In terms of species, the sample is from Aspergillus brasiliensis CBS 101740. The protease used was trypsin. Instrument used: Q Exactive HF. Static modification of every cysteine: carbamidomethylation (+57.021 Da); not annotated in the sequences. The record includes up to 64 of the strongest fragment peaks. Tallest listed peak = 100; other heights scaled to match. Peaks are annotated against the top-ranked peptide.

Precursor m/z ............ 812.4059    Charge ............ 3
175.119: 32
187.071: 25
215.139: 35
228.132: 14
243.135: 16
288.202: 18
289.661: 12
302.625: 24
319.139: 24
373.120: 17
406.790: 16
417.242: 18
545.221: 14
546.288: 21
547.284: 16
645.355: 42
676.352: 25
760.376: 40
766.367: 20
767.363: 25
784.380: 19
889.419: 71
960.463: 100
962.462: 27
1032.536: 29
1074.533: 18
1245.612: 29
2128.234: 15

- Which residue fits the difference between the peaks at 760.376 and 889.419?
  A difference of 129.043 is observed; it matches glutamate (E), residue mass 129.043.

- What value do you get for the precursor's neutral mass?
  It comes to 2434.196 Da, via (m/z − 1.00728) × 3.

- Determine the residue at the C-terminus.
  That is arginine (R).

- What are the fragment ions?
  y1 +R at 175.119; y2 +L at 288.202; y3 +E at 417.242; y4 +E at 546.288; y5 +V at 645.355; y6 +D at 760.376; y7 +E at 889.419; y8 +A at 960.463; b2 +EI at 243.135; b7 at 784.380; b7-H2O at 766.367; b7-NH3 at 767.363; a2 at 215.139; int. GE at 187.071; int. NI at 228.132; int. FGN at 319.139

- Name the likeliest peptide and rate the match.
  EIGEQNIFLFGNLAEDVEELR
ID confidence: 99%

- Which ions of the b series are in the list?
  b2 and b7.

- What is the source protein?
  Alpha-1,4 glucan phosphorylase (ASPBRDRAFT_671154, A0A1L9UPZ3), residues 752 to 772.